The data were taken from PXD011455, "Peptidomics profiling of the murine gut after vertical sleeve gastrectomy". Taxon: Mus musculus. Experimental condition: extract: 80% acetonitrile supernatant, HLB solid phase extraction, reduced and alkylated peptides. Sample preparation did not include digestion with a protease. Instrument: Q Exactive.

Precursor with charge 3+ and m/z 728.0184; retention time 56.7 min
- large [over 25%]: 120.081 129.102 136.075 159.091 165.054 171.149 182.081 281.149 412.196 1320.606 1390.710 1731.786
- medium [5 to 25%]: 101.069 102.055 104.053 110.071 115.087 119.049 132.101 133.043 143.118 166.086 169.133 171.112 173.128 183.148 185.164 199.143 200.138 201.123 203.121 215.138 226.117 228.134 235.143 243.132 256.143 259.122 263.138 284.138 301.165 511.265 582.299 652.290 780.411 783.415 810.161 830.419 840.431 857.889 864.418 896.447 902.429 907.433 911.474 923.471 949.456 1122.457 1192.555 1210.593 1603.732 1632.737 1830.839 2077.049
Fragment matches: y1 (182.081); y2 (281.149); b2 (199.143); b12 (1320.606); b14 (1603.732); b15 (1731.786); b16 (1830.839); y2-H2O (263.138); b12-NH3^2+ (652.290); b15-NH3^2+ (857.889); a2 (171.149); int(VA-CO) (143.118); int(VA) (171.112); int(QV-CO) (200.138); int(QP) (226.117); int(QV) (228.134); int(PW-CO) (256.143); int(PW) (284.138); int(QPW) (412.196); int(PWQV) (511.265); int(PWQVA) (582.299); imm Q (101.069); imm E (102.055); imm F (120.081); imm C(cam) (133.043); imm Y (136.075); imm W (159.091)
Candidate sequences:
1. VVGGFNC(+57.02)EKNSQPWQVAVY, probable
Molecular formula: C98H144N26O29S
Explained intensity: 58%
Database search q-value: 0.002
Measured neutral mass: 2181.033 Da